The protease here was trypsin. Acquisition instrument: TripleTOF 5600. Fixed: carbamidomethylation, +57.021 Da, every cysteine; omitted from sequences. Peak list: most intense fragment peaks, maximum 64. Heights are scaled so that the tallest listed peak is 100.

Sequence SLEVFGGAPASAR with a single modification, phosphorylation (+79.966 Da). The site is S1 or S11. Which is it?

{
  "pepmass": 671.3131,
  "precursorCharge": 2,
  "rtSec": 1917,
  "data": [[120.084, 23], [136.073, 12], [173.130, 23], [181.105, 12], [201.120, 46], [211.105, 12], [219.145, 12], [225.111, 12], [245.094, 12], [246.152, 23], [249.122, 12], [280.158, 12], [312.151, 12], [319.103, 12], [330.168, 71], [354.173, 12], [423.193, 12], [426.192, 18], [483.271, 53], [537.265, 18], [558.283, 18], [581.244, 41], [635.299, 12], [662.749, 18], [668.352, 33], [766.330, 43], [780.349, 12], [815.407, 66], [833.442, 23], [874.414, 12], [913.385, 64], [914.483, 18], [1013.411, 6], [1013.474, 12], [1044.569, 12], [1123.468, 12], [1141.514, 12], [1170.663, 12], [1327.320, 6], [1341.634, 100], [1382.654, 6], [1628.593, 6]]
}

The observation of b2 at 201.120, b3 at 330.168 and y9 at 913.385 is consistent with S11 and inconsistent with S1. The modification is on S11: SLEVFGGAPAS[Phospho]AR.

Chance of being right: 0.99
Matched peaks:
173.130 → a2
201.120 → b2
246.152 → y2
312.151 → b3-H2O
330.168 → b3
483.271 → y5-H3PO4
558.283 → b5-H2O
581.244 → y5
668.352 → y8-H3PO4
766.330 → y8
815.407 → y9-H3PO4
913.385 → y9
914.483 → y10-H3PO4
1141.514 → y11